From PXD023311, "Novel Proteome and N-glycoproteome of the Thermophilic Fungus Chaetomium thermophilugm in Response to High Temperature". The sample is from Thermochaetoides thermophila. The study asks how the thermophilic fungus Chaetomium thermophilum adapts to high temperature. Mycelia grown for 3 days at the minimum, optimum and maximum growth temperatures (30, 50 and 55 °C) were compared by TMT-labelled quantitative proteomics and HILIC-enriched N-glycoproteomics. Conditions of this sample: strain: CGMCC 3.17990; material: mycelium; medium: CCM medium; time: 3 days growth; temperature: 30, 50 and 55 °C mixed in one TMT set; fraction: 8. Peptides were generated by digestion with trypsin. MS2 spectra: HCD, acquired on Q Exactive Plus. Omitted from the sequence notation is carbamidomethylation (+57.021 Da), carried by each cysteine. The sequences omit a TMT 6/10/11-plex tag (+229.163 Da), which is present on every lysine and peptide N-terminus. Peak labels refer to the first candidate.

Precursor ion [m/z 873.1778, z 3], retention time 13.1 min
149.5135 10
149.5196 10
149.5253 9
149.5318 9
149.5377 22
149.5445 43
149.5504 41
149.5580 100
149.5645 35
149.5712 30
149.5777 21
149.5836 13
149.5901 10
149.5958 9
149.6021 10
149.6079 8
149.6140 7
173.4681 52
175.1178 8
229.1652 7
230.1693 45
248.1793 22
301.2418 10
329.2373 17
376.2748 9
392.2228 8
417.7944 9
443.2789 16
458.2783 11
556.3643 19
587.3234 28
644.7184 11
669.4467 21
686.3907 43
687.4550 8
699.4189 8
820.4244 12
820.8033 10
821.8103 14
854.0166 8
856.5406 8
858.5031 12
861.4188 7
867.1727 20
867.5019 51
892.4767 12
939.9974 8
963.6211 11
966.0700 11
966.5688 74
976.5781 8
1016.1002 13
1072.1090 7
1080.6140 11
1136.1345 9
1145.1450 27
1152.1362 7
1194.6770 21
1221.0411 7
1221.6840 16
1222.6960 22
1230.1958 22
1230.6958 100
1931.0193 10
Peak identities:
| m/z | ion |
|---|---|
| 376.2748 | y1 +K |
| 417.7944 | y3²⁺ +TK |
| 963.6211 | y4 +E |
| 854.0166 | y8²⁺ |
| 966.5688 | y10²⁺ +PQ |
| 1016.1002 | y11²⁺ +V |
| 1080.6140 | y12²⁺ +E |
| 1145.1450 | y13²⁺ +E |
| 329.2373 | b1 +V |
| 458.2783 | b2 +E |
| 587.3234 | b3 +E |
| 686.3907 | b4 +V |
| 892.4767 | b11²⁺ |
| 1072.1090 | y12-NH3²⁺ |
| 1136.1345 | y13-H2O²⁺ |
| 301.2418 | a1 |
| 867.1727 | prec-H2O³⁺ |
| 867.5019 | prec-NH3³⁺ |
| 230.1693 | tag ion |
Sequence: VEEVPQQKEEETKK - 99%
Modifications: only the fixed ones | Molecular formula: C104[13C]16H201N23[15N]4O36 | Calculated monoisotopic mass: 2616.5146 Da | Bonds covered: 8 of 13 | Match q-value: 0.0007 | Observed mass: 2616.512 Da | Order not shown by the fragments: P5-Q6, Q7-E10, T12-K13